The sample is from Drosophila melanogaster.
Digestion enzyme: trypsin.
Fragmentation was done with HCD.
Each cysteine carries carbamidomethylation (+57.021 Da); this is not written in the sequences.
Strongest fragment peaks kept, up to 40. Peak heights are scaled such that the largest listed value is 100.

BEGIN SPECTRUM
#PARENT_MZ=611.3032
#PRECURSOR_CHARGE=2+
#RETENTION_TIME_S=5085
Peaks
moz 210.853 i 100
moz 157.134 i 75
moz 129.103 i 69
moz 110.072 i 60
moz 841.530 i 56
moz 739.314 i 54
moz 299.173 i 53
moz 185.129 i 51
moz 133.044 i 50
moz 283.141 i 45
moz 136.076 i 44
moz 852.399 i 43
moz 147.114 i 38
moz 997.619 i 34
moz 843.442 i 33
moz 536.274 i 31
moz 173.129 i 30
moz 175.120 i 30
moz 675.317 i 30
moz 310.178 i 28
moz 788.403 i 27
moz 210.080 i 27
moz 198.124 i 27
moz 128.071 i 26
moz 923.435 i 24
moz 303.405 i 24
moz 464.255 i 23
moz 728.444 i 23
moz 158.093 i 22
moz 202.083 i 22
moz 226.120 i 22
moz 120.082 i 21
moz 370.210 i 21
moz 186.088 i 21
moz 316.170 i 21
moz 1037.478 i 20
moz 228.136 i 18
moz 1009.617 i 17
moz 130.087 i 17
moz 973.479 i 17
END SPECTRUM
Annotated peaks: y1 = 147.114, y4 = 464.255, y6 = 739.314, y7 = 852.399, y8 = 923.435, y9 = 1037.478, b2 = 185.129, b3 = 299.173, b4 = 370.210, y1-H2O = 129.103, y1-NH3 = 130.087, y6-CH4SO = 675.317, y7-CH4SO = 788.403, y9-CH4SO = 973.479, a2 = 157.134, imm. C(cam) = 133.044
Proposed peptides:
1. ALNALCN[Deamidated]GLM[Oxidation]K | 99%
Modifications: deamidation on N7 and oxidation on M10
Precursor mass error: +2.1 ppm
Share of listed intensity explained: 44%
Cleavages seen: 6 of 10
Source protein: Probable enoyl-CoA hydratase, mitochondrial (Echs1, Q7JR58)
Residues: 62-72
Residues the ladder does not order: A1-L2, C6-N7, G8-M10